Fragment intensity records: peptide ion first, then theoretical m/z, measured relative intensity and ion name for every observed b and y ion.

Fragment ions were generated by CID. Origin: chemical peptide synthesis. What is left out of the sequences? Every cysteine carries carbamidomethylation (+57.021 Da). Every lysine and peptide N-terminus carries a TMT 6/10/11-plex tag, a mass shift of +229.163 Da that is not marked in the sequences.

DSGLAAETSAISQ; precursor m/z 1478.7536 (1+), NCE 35
432.229 10 b2
489.251 40 b3
602.335 140 b4
673.372 210 b5
744.409 200 b6
873.452 390 b7
974.499 200 b8
1061.531 260 b9
1132.568 669 b10
1134.564 30 y12
1245.652 999 b11
1332.684 380 b12

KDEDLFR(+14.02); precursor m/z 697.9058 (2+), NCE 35
336.203 20 y2
449.287 909 y3
473.766 230 b4^2+
530.308 130 b5^2+
564.314 150 y4
587.428 130 b1
603.842 170 b6^2+
693.357 20 y5
702.455 270 b2
808.384 90 y6
831.498 80 b3
946.525 999 b4
1059.609 60 b5
1206.677 150 b6

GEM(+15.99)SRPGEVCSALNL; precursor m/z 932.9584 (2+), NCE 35
416.234 90 b2
517.298 10 y5
545.263 20 b8^2+
563.270 30 b3
650.302 20 b4
674.813 40 b10^2+
677.329 40 y6
718.329 70 b11^2+
725.345 20 y13^2+
753.848 260 b12^2+
776.397 40 y7
789.866 40 y14^2+
806.403 110 b5
810.390 410 b13^2+
867.411 999 b14^2+
903.456 80 b6
905.440 40 y8
1059.514 100 y10
1089.520 60 b8
1188.588 30 b9
1215.615 30 y11
1302.647 40 y12
1348.619 10 b10
1435.651 10 b11
1449.682 40 y13
1506.688 10 b12
1578.725 10 y14
1619.772 20 b13

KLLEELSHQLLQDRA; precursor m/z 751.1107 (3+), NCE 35
246.156 163 y2
294.218 31 b1^2+
301.666 31 y5^2+
350.760 92 b2^2+
361.183 51 y3
407.302 153 b3^2+
471.823 235 b4^2+
489.242 122 y4
490.767 143 y8^2+
534.283 51 y9^2+
536.344 550 b5^2+
587.428 112 b1
590.825 51 y10^2+
592.886 581 b6^2+
602.326 296 y5
636.402 520 b7^2+
655.347 61 y11^2+
700.512 112 b2
704.932 235 b8^2+
715.410 999 y6
719.868 102 y12^2+
768.961 550 b9^2+
776.410 20 y13^2+
813.596 82 b3
825.503 428 b10^2+
832.952 20 y14^2+
843.468 398 y7
882.045 112 b11^2+
942.639 122 b4
946.074 133 b12^2+
980.527 255 y8
1003.588 489 b13^2+
1067.559 235 y9
1071.681 143 b5
1180.643 82 y10
1184.766 122 b6
1271.797 173 b7
1309.686 61 y11
1408.856 10 b8
1438.729 51 y12
1551.812 20 y13

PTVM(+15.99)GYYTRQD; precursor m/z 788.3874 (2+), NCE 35
527.339 333 b3
625.280 666 y10^2+
657.839 999 b9^2+
721.869 999 b10^2+
731.396 666 b5
902.400 333 y7

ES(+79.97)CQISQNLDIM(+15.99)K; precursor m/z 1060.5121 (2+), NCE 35
359.213 170 b1
376.276 589 y1
489.778 180 y6^2+
523.311 220 y2
526.211 110 b2
553.807 20 y7^2+
636.395 979 y3
686.242 50 b3
717.895 100 y10^2+
751.422 280 y4
797.910 50 y11^2+
814.300 330 b4
864.506 210 y5
881.409 70 y12^2+
927.384 849 b5
978.549 549 y6
1014.417 250 b6
1106.608 150 y7
1142.475 140 b7
1193.640 999 y8
1256.518 190 b8
1306.724 280 y9
1369.602 320 b9
1434.782 120 y10
1484.629 799 b10
1594.813 340 y11
1597.713 190 b11
1744.748 130 b12
1761.811 80 y12

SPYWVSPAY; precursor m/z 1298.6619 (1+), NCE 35
577.318 140 b3
763.398 569 b4
862.466 919 b5
949.498 999 b6
982.467 130 y8
1046.551 20 b7
1117.588 290 b8

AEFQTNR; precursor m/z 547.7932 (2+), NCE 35
175.119 290 y1
289.162 90 y2
301.207 230 b1
333.172 20 y5^2+
390.210 100 y3
397.693 30 y6^2+
430.250 999 b2
518.268 280 y4
577.318 529 b3
665.337 919 y5
705.377 949 b4
794.379 390 y6
806.425 400 b5
920.468 709 b6

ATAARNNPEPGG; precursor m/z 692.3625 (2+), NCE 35
230.114 90 y3
301.207 40 b1
359.156 20 y4
407.740 30 b6^2+
456.209 50 y5
464.762 80 b7^2+
473.292 20 b3
513.288 60 b8^2+
542.263 20 y11^2+
544.329 20 b4
570.252 40 y6
577.809 999 b9^2+
626.336 80 b10^2+
654.847 70 b11^2+
700.430 20 b5
814.473 20 b6
840.396 10 y8
911.433 70 y9
928.516 60 b7
982.470 10 y10
1083.518 80 y11
1154.612 120 b9

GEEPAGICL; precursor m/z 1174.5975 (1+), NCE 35
416.234 170 b2
545.277 659 b3
630.328 190 y6
642.330 100 b4
713.367 330 b5
759.371 20 y7
770.388 729 b6
883.472 999 b7
1043.503 749 b8

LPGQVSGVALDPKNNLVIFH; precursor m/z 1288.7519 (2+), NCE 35
416.229 10 y3
497.328 10 b3
515.298 10 y4
625.387 80 b4
724.456 60 b5
742.425 10 y6
811.488 40 b6
856.468 20 y7
861.022 30 b13^2+
868.509 60 b7
918.043 20 b14^2+
927.028 30 y15^2+
967.577 120 b8
975.065 50 b15^2+
976.562 10 y16^2+
1031.607 180 b16^2+
1038.615 80 b9
1040.591 30 y17^2+
1081.141 400 b17^2+
1117.628 160 y19^2+
1137.683 280 b18^2+
1151.699 110 b10
1211.217 539 b19^2+
1213.725 20 y8
1266.725 999 b11
1310.778 889 y9
1425.805 60 y10
1538.889 30 y11
1609.926 60 y12
1721.036 20 b13
1766.016 20 y14
1835.079 20 b14
1853.048 30 y15
1952.117 10 y16

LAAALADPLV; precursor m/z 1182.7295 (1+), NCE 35
343.254 20 b1
414.291 50 b2
485.328 80 b3
556.366 130 b4
669.450 140 b5
740.487 150 b6
855.514 999 b7
952.567 20 b8
1065.651 110 b9

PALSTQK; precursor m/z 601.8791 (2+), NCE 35
327.223 40 b1
346.711 20 y4^2+
376.276 779 y1
398.260 559 b2
403.253 30 y5^2+
438.771 30 y6^2+
504.334 330 y2
511.344 749 b3
605.382 30 y3
692.414 999 y4
699.424 180 b5
805.498 440 y5
827.482 190 b6
876.535 240 y6

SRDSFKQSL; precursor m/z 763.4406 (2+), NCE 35
352.729 37 y4^2+
473.303 111 b2
588.330 684 b3
590.348 351 b6^2+
605.343 92 y8^2+
654.377 481 b7^2+
675.362 333 b4
697.893 796 b8^2+
704.450 166 y4
822.431 55 b5
851.519 55 y5
938.551 999 y6
1053.578 204 y7
1179.689 37 b6
1209.679 19 y8